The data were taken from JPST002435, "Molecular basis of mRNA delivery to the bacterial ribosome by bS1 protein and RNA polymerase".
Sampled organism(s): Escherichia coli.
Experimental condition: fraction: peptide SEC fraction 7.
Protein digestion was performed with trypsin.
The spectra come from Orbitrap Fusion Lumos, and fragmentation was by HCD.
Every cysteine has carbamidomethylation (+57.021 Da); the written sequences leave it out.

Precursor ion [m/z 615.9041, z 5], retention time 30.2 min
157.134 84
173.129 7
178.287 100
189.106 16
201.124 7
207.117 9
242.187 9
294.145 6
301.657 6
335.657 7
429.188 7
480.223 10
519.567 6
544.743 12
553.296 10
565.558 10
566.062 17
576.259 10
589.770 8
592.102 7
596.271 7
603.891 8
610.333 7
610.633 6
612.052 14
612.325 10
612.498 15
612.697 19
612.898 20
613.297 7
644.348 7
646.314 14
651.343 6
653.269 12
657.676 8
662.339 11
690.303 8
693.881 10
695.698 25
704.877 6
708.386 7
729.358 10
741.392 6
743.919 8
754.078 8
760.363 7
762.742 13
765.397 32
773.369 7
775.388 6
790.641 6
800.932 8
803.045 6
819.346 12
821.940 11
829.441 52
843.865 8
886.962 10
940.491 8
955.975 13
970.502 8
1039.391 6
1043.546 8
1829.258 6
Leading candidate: LHVHDENNECGIGDVVEIRECRPLSK
Reliability: 0.90
Runners-up: nothing close
Modified residues: only the fixed ones
Chemical formula: C127H207N41O44S2
Calculated mass: 3074.4662 Da
Share of listed intensity explained: 22%
From protein: Small ribosomal subunit protein uS17 (rpsQ, P0AG65)
Position in protein: 44-69
Precursor neutral mass: 3074.484 Da
Annotated peaks:
157.134 84 none
173.129 7 none
178.287 100 none
189.106 16 none
201.124 7 none
207.117 9 none
242.187 9 none
294.145 6 none
301.657 6 b5^2
335.657 7 none
429.188 7 none
480.223 10 b8^2
519.567 6 none
544.743 12 b9^2
553.296 10 y14^3
565.558 10 none
566.062 17 none
576.259 10 none
589.770 8 none
592.102 7 none
596.271 7 none
603.891 8 none
610.333 7 none
610.633 6 none
612.052 14 none
612.325 10 none
612.498 15 precursor-17^5
612.697 19 precursor-17^5 M+1
612.898 20 precursor-17^5 M+2
613.297 7 none
644.348 7 y10^2
646.314 14 none
651.343 6 none
653.269 12 b11^2
657.676 8 none
662.339 11 none
690.303 8 none
693.881 10 y11^2
695.698 25 none
704.877 6 none
708.386 7 none
729.358 10 none
741.392 6 none
743.919 8 none
754.078 8 none
760.363 7 none
762.742 13 none
765.397 32 none
773.369 7 none
775.388 6 none
790.641 6 none
800.932 8 y13^2
803.045 6 none
819.346 12 none
821.940 11 none
829.441 52 y14^2
843.865 8 none
886.962 10 none
940.491 8 none
955.975 13 none
970.502 8 none
1039.391 6 none
1043.546 8 none
1829.258 6 none
Probably co-isolated: HGYAFNELDLGKREPVTEEEK (4+), giving b4 429.188, b5 576.259, b6 690.303, b7 819.346